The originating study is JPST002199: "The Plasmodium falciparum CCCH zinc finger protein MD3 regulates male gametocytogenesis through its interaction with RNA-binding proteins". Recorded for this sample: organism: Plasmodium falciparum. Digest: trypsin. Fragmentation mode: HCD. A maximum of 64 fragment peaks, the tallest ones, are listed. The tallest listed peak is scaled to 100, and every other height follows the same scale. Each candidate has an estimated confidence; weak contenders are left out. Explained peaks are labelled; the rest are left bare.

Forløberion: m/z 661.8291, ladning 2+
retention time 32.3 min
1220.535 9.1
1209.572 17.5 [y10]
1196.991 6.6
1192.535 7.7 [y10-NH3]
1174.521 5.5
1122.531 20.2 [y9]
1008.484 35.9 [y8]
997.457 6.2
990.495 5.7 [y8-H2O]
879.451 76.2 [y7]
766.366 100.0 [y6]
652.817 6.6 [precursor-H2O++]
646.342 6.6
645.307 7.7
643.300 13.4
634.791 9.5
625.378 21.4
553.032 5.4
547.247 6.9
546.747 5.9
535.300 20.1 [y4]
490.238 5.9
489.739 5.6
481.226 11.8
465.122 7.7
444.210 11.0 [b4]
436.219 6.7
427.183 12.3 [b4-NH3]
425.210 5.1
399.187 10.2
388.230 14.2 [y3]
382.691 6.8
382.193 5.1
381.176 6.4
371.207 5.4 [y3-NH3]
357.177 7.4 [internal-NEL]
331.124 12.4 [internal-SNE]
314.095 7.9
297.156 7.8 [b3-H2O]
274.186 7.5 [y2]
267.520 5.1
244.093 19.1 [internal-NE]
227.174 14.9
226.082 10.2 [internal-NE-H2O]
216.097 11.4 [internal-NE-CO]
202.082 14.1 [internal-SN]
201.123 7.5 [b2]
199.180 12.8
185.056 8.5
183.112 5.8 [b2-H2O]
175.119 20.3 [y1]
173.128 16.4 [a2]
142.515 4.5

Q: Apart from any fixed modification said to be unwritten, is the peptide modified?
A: No reportable modification.

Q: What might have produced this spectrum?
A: LSNELCQFNVR
Estimated confidence: near certain, 99%

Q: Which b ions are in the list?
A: b2 and b4.

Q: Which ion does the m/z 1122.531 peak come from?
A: The annotation at m/z 1122.531 is y9, which stands for the last 9 residues (NELCQFNVR), charge 1+.

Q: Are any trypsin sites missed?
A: None.